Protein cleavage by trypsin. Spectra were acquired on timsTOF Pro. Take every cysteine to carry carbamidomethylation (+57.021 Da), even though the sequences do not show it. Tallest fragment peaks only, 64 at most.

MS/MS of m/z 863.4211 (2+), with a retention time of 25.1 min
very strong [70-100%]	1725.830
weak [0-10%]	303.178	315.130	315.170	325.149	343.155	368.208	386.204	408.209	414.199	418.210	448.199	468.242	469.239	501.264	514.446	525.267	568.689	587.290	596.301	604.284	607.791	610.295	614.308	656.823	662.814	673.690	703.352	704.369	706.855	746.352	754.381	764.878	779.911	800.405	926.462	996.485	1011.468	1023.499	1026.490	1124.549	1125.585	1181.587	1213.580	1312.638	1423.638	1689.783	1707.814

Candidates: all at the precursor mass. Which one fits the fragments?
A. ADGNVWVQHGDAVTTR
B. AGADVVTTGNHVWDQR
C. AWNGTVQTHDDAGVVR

It's B: AGADVVTTGNHVWDQR.

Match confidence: confident
Fragment matches: 303.18 -> y2; 315.13 -> b4; 386.20 -> a5; 414.20 -> b5; 418.21 -> y3; 596.30 -> b7-H2O; 604.28 -> y4; 614.31 -> b7; 656.82 -> y11 2+; 703.35 -> y5; 754.38 -> b9-H2O; 1011.47 -> y8; 1213.58 -> y10; 1312.64 -> y11; 1725.83 -> p